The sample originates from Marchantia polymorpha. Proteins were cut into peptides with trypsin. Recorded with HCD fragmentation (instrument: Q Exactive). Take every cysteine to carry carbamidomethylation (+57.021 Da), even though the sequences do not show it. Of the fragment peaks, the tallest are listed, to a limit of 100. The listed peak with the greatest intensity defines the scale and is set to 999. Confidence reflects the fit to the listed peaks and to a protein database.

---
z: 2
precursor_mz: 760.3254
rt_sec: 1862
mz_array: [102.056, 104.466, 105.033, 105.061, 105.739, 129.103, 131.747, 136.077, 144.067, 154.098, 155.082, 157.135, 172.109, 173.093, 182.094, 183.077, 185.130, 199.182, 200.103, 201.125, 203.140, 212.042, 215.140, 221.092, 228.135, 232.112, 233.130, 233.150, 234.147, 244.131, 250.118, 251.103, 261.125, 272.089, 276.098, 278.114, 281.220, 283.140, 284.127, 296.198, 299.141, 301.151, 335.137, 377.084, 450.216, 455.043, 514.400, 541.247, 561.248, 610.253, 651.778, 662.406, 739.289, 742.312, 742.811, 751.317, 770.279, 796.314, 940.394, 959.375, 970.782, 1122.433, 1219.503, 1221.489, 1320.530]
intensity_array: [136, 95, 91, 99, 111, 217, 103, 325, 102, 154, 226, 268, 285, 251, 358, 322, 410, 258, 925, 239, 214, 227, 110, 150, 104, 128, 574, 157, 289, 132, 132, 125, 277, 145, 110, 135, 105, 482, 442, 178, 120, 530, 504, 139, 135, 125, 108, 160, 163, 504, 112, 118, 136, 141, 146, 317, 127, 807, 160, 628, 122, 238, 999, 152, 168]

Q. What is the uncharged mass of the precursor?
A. 1518.636 Da, where the mass equals 2 times (m/z − 1.00728).

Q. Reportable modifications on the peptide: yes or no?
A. The answer is no.

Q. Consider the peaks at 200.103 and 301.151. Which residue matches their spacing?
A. A gap of 101.048 fits threonine (T), residue mass 101.048.

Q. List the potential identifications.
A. QATPYYGCESESK, 99%

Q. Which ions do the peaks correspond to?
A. 102.06 (E immonium), 129.10 (y1-H2O), 136.08 (Y immonium), 155.08 (int AT-H2O), 172.11 (a2), 173.09 (int AT), 182.09 (b2-H2O), 183.08 (b2-NH3), 200.10 (b2), 221.09 (int YG), 233.13 (int PY-CO), 234.15 (y2), 261.13 (int PY), 283.14 (b3-H2O), 284.13 (b3-NH3), 301.15 (b3), 450.22 (y4), 561.25 (y5-H2O), 610.25 (y10^2), 651.78 (y11-H2O^2), 739.29 (y6), 751.32 (precursor-H2O^2), 770.28 (int PYYGCE), 796.31 (y7), 959.38 (y8), 1122.43 (y9), 1219.50 (y10), 1320.53 (y11)